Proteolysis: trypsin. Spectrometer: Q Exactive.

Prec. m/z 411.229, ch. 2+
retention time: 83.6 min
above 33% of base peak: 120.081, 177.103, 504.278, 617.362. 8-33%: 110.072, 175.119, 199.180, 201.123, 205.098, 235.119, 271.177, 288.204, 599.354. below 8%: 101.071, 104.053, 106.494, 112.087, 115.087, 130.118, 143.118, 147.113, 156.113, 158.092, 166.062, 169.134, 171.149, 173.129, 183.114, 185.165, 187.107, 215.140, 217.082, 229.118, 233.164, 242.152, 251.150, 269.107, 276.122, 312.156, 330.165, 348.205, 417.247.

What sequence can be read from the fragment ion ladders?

Neutral mass 820.443 Da (precursor m/z 411.229, 2+).

With water plus a proton (19.018) as the starting point, the y ladder from the C-terminus reads:
y1 175.119: +156.101 = R
y2 288.204: +113.085 = L/I
y3 417.247: +129.043 = E
y4 504.278: +87.031 = S
y5 617.362: +113.084 = L/I
Gap from the last y ion to MH+: 204.09 = maybe F + G; order not shown

That gives (204.09 Da)LSELR; these steps do not settle the rest. Any L could be I.

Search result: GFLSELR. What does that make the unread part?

- GF: calculated 204.090, observed 204.09
Total: 820.444 Da calculated, 820.443 Da from the precursor.

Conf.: very strong
Fragment matches: 120.08 -> immonium F, 177.10 -> a2, 504.28 -> y4, 617.36 -> y5, 288.20 -> y2, 175.12 -> y1, 205.10 -> b2, 201.12 -> LS internal, 599.35 -> y5-H2O, 271.18 -> y2-NH3, 417.25 -> y3, 158.09 -> y1-NH3, 217.08 -> SE internal, 312.16 -> LSE-H2O internal, 173.13 -> LS-CO internal, 183.11 -> LS-H2O internal, 330.17 -> LSE internal, 112.09 -> immonium R-NH3